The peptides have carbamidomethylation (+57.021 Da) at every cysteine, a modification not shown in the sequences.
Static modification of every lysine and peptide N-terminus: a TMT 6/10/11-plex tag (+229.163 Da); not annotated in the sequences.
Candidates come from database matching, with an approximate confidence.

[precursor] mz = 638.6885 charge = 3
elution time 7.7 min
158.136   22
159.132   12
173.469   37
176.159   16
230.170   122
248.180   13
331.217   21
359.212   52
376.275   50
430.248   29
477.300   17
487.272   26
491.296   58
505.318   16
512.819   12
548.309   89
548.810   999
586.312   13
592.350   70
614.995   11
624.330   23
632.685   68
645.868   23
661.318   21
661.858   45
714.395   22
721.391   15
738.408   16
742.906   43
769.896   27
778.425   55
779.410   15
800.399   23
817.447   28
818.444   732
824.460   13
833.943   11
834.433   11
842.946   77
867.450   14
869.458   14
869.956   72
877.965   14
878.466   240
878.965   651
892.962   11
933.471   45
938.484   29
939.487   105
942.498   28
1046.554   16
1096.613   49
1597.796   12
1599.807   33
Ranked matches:
1) EAGHKDPESEK, probability 0.99
Mods: only the fixed ones | Theoretical neutral mass: 1913.0463 Da | Precursor mass error: -1.4 ppm | Explained intensity: 60% | Bond coverage: 10 of 10 | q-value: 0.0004 | From protein: AB hydrolase-1 domain-containing protein (CTHT_0024670, G0S5L4) | Position in protein: 174-184 | Precursor neutral mass: 1913.044 Da | Residues whose order the peaks leave open: none
Peak identities: 230.170 cleaved tag | 331.217 a1+ | 359.212 b1+ | 376.275 y1+ | 430.248 b2+ | 487.272 b3+ | 491.296 b5++ | 505.318 y2+ | 548.810 b6++ | 592.350 y3+ | 624.330 b4+ | 632.685 precursor-H2O+++ | 645.868 y7++ | 661.858 b8++ | 714.395 y8++ | 721.391 y4+ | 742.906 y9++ | 769.896 b10++ | 778.425 y10++ | 818.444 y5+ | 933.471 y6+ | 1096.613 b6+

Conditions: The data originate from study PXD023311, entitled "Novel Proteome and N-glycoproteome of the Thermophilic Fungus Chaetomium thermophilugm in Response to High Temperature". Sample: Thermochaetoides thermophila. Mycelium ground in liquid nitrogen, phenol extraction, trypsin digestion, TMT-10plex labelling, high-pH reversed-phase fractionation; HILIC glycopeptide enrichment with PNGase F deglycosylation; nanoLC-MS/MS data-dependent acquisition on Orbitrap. The sample: strain: CGMCC 3.17990; material: mycelium; medium: CCM medium; time: 3 days growth; temperature: 30, 50 and 55 °C mixed in one TMT set; fraction: 2. Digestion: trypsin. These are HCD spectra acquired on Q Exactive Plus.